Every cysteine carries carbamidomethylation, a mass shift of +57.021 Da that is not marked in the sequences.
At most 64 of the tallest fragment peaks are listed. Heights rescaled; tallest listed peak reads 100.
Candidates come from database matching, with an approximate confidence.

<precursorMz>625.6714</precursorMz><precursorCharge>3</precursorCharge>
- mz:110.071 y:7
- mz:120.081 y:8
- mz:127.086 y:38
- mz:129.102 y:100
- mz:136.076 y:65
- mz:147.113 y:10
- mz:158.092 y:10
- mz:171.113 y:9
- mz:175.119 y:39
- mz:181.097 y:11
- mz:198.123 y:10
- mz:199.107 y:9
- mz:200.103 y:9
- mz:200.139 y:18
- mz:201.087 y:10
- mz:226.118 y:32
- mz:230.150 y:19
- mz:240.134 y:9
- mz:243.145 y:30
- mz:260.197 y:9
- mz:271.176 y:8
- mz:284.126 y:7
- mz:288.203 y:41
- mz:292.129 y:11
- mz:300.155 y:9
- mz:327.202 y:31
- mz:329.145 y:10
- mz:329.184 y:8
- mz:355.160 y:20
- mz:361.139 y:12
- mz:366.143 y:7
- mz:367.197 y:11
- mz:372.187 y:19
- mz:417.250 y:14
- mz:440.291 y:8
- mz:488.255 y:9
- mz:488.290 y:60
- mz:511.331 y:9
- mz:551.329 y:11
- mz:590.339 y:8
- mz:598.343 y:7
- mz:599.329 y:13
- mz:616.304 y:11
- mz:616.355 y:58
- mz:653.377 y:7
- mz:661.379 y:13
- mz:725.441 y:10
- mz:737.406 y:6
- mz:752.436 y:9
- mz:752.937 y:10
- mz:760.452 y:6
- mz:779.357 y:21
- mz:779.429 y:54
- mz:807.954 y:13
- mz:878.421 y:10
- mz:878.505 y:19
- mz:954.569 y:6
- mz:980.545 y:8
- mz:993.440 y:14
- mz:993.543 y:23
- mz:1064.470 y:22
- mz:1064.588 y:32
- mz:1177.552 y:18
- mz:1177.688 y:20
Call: [+43.0058]-AKEPTKLADVYQAELR
Assignment confidence: 90%
Precursor error: +1.4 ppm
Bond coverage: 4 of 15
From protein: Glial fibrillary acidic protein (GFAP, P14136)
Residues: 106-121
Measured neutral mass: 1873.992 Da
Residues whose order the peaks leave open: A1-K2, P4-E14
What each peak is:
- immonium Y, 136.076
- y1-NH3, 158.092
- y1, 175.119
- b2-NH3, 226.118
- b2, 243.145
- y2-NH3, 271.176
- y2, 288.203
- int LAD, 300.155
- int PTK, 327.202
- int QAE, 329.145
- b3-NH3, 355.160
- b3, 372.187

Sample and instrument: The material is from Homo sapiens. The sample: clinical group: histologically normal; time: adult; material: frontal cortex; extract: basic reversed-phase peptide fractionation; method: basic reversed-phase fractionation, LTQ Orbitrap Elite; fraction: 22. Proteins were cut into peptides with trypsin. Note that fragmentation was by HCD.